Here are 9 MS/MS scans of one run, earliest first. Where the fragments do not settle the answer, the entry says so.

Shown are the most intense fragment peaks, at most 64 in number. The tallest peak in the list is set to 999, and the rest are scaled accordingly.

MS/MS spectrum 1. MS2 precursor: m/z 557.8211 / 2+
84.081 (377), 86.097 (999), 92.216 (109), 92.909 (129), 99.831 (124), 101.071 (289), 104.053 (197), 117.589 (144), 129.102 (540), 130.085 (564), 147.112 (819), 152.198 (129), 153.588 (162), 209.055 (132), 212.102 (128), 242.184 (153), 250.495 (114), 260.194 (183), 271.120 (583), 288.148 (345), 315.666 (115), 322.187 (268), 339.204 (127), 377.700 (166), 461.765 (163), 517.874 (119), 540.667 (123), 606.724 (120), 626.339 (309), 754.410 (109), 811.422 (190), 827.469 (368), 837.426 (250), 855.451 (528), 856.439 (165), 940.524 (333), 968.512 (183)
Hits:
* MRPLQQTIK [99%]
Modifications: none | Precursor error: -4.7 ppm | Source protein: HicB-like antitoxin of toxin-antitoxin system domain-containing protein (NITMOv2_4787, A0A0K2GJM5) | Residues: 1-9 | Measured neutral mass: 1113.628 Da | Order not fixed by the main ion series: M1-R2, P3-Q5
What each peak is:
m/z 84.081: imm. K-NH3
m/z 86.097: imm. L/I
m/z 101.071: imm. Q
m/z 104.053: imm. M
m/z 129.102: y1-H2O
m/z 130.085: y1-NH3
m/z 147.112: y1
m/z 242.184: y2-H2O
m/z 260.194: y2
m/z 271.120: b2-NH3
m/z 288.148: b2
m/z 377.700: b6²⁺
m/z 626.339: b5
m/z 754.410: b6
m/z 837.426: b7-H2O
m/z 855.451: b7
m/z 968.512: b8

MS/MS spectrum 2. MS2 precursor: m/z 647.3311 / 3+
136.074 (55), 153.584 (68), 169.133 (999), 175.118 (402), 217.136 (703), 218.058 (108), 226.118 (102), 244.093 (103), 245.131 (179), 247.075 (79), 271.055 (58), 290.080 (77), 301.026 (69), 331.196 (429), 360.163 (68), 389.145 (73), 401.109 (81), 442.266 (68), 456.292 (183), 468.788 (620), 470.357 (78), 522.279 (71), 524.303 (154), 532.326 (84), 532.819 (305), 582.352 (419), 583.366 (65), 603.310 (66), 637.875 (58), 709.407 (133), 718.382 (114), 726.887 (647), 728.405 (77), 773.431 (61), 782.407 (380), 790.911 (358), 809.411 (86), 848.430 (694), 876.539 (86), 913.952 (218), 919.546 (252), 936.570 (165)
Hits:
* LMDQC[+57.0215]EVQPIGGRPAIR [99%]
Modifications: carbamidomethylation on C5 | Precursor error: -2.7 ppm | Source protein: histidine kinase (NITMOv2_2683, A0A0K2GDR0) | Residues: 116-132 | Measured neutral mass: 1938.971 Da | Order not fixed by the main ion series: C5-E6, P9-R13, P14-I16
What each peak is:
m/z 175.118: y1
m/z 217.136: a2
m/z 226.118: int. QP
m/z 244.093: int. DQ
m/z 245.131: b2
m/z 247.075: int. MD
m/z 290.080: int. C[+57.0215]E
m/z 389.145: int. C[+57.0215]EV
m/z 456.292: y4
m/z 468.788: y9²⁺
m/z 524.303: y10-NH3²⁺
m/z 532.819: y10²⁺
m/z 582.352: y11²⁺
m/z 709.407: y7-NH3
m/z 718.382: y13-NH3²⁺
m/z 726.887: y13²⁺
m/z 782.407: y14-NH3²⁺
m/z 790.911: y14²⁺
m/z 848.430: y15²⁺
m/z 913.952: y16²⁺
m/z 919.546: y9-NH3
m/z 936.570: y9

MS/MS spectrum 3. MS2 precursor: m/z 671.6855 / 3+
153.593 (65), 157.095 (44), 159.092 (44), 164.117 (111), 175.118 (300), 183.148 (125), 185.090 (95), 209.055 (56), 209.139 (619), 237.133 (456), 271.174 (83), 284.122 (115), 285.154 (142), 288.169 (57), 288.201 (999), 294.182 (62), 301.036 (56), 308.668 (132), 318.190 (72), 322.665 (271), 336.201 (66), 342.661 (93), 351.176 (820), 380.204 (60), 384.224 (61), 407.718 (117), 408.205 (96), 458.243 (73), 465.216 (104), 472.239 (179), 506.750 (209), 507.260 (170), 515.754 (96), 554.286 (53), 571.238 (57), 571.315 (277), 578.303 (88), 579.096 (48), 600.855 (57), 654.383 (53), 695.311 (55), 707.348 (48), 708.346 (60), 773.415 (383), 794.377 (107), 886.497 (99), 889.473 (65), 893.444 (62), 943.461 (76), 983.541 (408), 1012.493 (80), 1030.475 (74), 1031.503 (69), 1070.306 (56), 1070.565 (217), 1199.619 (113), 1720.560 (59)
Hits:
* HVVGNHGLESPLTTPADLR [99%]
Modifications: none | Precursor error: -4.6 ppm | Source protein: Putative Trehalose-phosphatase (NITMOv2_2495, A0A0K2GD95) | Residues: 83-101 | Measured neutral mass: 2012.035 Da | Order not fixed by the main ion series: H1-V2, G4-N5, P15-D17
What each peak is:
m/z 157.095: int. VG
m/z 175.118: y1
m/z 185.090: int. SP
m/z 209.139: a2
m/z 237.133: b2
m/z 271.174: y2-NH3
m/z 284.122: int. PAD
m/z 288.201: y2
m/z 318.190: b3-H2O
m/z 322.665: b6²⁺
m/z 336.201: b3
m/z 342.661: b7-NH3²⁺
m/z 351.176: b7²⁺
m/z 407.718: b8²⁺
m/z 472.239: b9²⁺
m/z 506.750: b10-H2O²⁺
m/z 507.260: b5
m/z 515.754: b10²⁺
m/z 554.286: y5-NH3
m/z 571.315: y5
m/z 773.415: y7
m/z 886.497: y8
m/z 943.461: b9
m/z 983.541: y9
m/z 1012.493: b10-H2O
m/z 1070.565: y10
m/z 1199.619: y11

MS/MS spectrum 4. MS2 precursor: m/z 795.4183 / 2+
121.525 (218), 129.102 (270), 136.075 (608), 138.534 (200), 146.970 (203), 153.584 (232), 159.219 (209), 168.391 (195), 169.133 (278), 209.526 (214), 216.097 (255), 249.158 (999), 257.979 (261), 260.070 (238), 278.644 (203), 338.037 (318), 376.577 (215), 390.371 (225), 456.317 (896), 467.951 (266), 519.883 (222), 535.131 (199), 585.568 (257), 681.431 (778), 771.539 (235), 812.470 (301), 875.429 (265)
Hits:
* YITNTGGAMPQPVLK [60%]
Measured neutral mass: 1588.822 Da
What each peak is:
m/z 129.102: y1-H2O
m/z 136.075: imm. Y
m/z 216.097: int. TN
m/z 249.158: a2
m/z 456.317: y4
m/z 681.431: y6
m/z 812.470: y7

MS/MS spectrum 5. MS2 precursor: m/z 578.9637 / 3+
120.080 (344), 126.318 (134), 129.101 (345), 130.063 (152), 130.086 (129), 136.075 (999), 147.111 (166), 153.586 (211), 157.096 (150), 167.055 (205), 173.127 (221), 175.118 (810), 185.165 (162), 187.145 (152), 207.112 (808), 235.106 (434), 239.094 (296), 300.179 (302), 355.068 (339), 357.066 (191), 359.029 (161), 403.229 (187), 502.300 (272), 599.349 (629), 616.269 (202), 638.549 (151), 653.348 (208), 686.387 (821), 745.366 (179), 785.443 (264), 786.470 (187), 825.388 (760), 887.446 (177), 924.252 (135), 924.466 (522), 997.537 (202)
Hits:
* EM[+15.9949]RPGSYLVSPVLDR [90%]
Modifications: oxidation on M2 | Precursor error: -4.5 ppm | Source protein: Novel STAND NTPase 5 domain-containing protein (NITMOv2_0746, A0A0K2G995) | Residues: 243-257 | Measured neutral mass: 1733.869 Da | Order not fixed by the main ion series: E1-L8, L13-D14
What each peak is:
m/z 136.075: imm. Y
m/z 175.118: y1
m/z 300.179: y5²⁺
m/z 403.229: y3
m/z 502.300: y4
m/z 599.349: y5
m/z 686.387: y6
m/z 785.443: y7

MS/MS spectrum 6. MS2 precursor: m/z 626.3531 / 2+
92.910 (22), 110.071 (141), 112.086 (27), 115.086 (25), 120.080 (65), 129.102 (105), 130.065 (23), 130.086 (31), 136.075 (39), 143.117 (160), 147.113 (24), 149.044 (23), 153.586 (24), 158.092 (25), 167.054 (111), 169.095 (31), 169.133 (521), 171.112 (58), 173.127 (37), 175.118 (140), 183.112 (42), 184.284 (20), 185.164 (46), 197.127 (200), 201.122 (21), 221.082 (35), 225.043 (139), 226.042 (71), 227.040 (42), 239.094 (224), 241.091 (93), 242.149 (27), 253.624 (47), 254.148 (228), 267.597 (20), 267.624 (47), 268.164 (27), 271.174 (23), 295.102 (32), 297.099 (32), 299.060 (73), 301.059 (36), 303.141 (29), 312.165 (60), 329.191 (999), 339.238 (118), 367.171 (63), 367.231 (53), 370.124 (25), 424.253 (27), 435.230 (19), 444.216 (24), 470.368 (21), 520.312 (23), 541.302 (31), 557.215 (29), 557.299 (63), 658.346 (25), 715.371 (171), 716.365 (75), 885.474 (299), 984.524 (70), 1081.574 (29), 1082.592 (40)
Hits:
* AVPVGIGTLDPGR [99%]
Modifications: none | Precursor error: -5.3 ppm | Source protein: DNA mismatch repair protein MutL (mutL, A0A0K2GGW3) | Residues: 495-507 | Measured neutral mass: 1250.692 Da | Order not fixed by the main ion series: A1-V2, P11-G12
What each peak is:
m/z 112.086: imm. R-NH3
m/z 143.117: a2
m/z 158.092: y1-NH3
m/z 171.112: b2
m/z 175.118: y1
m/z 254.148: int. PVG
m/z 268.164: b3
m/z 312.165: y3-NH3
m/z 329.191: y3
m/z 339.238: a4
m/z 367.231: b4
m/z 424.253: b5
m/z 444.216: y4
m/z 541.302: y11²⁺
m/z 557.299: y5
m/z 658.346: y6
m/z 715.371: y7
m/z 885.474: y9
m/z 984.524: y10

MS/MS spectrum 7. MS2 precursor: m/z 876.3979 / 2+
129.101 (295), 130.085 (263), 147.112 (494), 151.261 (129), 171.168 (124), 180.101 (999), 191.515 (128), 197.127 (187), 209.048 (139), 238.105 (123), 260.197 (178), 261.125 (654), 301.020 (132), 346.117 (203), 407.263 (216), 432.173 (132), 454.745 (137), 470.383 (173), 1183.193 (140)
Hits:
* IM[+15.9949]VDENM[+15.9949]HDIDFLK [90%]
Modifications: oxidation on M2 and oxidation on M7 | Precursor error: -5.3 ppm | Source protein: Putative Nitrite oxidoreductase, alpha subunit (NITMOv2_4538, A0A0K2GJY5) | Residues: 366-379 | Measured neutral mass: 1750.781 Da | Order not fixed by the main ion series: I1-M2, V3-D11
What each peak is:
m/z 129.101: y1-H2O
m/z 130.085: y1-NH3
m/z 147.112: y1
m/z 197.127: b2-CH4SO
m/z 260.197: y2
m/z 261.125: b2
m/z 407.263: y3

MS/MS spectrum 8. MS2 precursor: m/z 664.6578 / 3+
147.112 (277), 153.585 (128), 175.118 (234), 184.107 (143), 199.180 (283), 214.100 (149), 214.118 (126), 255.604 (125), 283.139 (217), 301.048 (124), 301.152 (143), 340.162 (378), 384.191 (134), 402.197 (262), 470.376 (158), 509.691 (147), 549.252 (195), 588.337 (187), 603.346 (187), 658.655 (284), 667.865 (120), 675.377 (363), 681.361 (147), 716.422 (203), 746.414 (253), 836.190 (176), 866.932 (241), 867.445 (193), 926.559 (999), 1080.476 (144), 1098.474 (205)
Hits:
* QMEEIRAEQMASATAGLR [90%]
Modifications: none | Precursor error: -2.4 ppm | Source protein: Peptidoglycan-associated protein (pal, A0A0K2GHI3) | Residues: 121-138 | Measured neutral mass: 1990.952 Da | Order not fixed by the main ion series: Q1-M2, E3-M10, S12-L17
What each peak is:
m/z 175.118: y1
m/z 301.152: int. ATAG
m/z 549.252: b9-H2O²⁺
m/z 658.655: precursor-H2O³⁺
m/z 675.377: y7
m/z 746.414: y8
m/z 866.932: y16²⁺
m/z 1098.474: b9-NH3

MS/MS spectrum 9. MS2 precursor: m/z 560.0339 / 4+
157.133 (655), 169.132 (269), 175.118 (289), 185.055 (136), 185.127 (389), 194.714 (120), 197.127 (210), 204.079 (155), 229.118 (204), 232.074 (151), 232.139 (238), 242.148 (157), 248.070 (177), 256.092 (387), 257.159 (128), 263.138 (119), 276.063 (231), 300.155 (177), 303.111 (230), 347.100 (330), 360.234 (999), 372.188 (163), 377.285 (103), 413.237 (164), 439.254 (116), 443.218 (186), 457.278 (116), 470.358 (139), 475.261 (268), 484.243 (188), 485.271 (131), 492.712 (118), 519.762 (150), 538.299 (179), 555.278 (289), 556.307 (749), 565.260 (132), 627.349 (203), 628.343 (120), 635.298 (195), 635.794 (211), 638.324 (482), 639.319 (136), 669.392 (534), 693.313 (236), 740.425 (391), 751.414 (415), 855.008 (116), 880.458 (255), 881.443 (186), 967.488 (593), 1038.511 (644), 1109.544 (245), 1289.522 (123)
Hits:
* AGKDIALALDC[+57.0215]AASELYDKGR [99%]
Modifications: carbamidomethylation on C11 | Precursor error: -4.1 ppm | Source protein: Enolase (eno, A0A0K2GFS9) | Residues: 233-253 | Measured neutral mass: 2236.106 Da | Order not fixed by the main ion series: A1-K3, L9-D10
What each peak is:
m/z 157.133: int. IA-CO
m/z 175.118: y1
m/z 185.127: int. IA
m/z 204.079: int. C[+57.0215]A-CO
m/z 229.118: int. DI
m/z 232.074: int. C[+57.0215]A
m/z 232.139: y2
m/z 248.070: int. DC[+57.0215]-CO
m/z 257.159: b3
m/z 276.063: int. DC[+57.0215]
m/z 300.155: int. DIA
m/z 303.111: int. C[+57.0215]AA
m/z 347.100: int. DC[+57.0215]A
m/z 360.234: y3
m/z 372.188: b4
m/z 413.237: int. DIAL
m/z 457.278: a5
m/z 475.261: y4
m/z 484.243: y8²⁺
m/z 485.271: b5
m/z 519.762: y9²⁺
m/z 538.299: b6-H2O
m/z 555.278: y10²⁺
m/z 556.307: b6
m/z 635.298: y11²⁺
m/z 635.794: y11²⁺ isotope
m/z 638.324: y5
m/z 669.392: b7
m/z 740.425: b8
m/z 751.414: y6
m/z 880.458: y7
m/z 967.488: y8
m/z 1038.511: y9
m/z 1109.544: y10

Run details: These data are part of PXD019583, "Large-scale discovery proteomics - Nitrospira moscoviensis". Organism of origin: Nitrospira moscoviensis. The sample: run type: fraction series; strain: M-1; genome: NZ_CP011801.1; material: cells; medium: NOB mineral salts medium with nitrite; setting: membrane bioreactor, steady state; extract: soluble protein fraction, high pH reversed-phase fractionated; fraction: high pH fraction 5. Proteins were proteolysed with trypsin. Spectra from Q Exactive.